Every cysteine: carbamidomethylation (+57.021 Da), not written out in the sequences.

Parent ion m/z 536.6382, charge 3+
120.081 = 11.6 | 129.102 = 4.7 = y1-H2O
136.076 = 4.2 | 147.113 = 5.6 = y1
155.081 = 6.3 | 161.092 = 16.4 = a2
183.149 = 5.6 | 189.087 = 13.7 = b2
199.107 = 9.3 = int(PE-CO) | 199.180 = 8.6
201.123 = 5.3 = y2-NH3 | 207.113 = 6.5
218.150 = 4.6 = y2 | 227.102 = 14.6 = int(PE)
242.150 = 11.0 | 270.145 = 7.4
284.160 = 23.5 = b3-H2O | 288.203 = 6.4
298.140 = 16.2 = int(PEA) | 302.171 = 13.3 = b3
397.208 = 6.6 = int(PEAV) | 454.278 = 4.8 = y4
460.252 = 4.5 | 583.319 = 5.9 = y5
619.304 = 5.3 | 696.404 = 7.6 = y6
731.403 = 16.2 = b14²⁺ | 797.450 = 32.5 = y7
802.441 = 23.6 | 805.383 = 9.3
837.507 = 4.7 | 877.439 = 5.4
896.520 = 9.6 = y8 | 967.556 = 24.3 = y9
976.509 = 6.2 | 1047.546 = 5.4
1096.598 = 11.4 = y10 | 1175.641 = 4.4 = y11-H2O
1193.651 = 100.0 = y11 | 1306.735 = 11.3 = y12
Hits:
1) TSIIPEAVTLEHVAK	secure
Chemical formula: C72H122N18O23 | Share of listed intensity explained: 73% | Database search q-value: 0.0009 | Neutral mass: 1606.893 Da | Residues whose order the peaks leave open: T1-S2, H12-V13

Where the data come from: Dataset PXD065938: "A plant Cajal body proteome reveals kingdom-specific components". Source species: Nicotiana benthamiana. Experimental condition: material: leaf nuclear fractions and isolated Cajal bodies; extract: fluorescence-activated sorted nuclei and particles, crosslink reversed; method: label-free, Orbitrap Exploris 480, top20 HCD; pooled peak list. Proteins were cut into peptides with trypsin. Charge deconvolution was applied to those fragments whose charge was readable.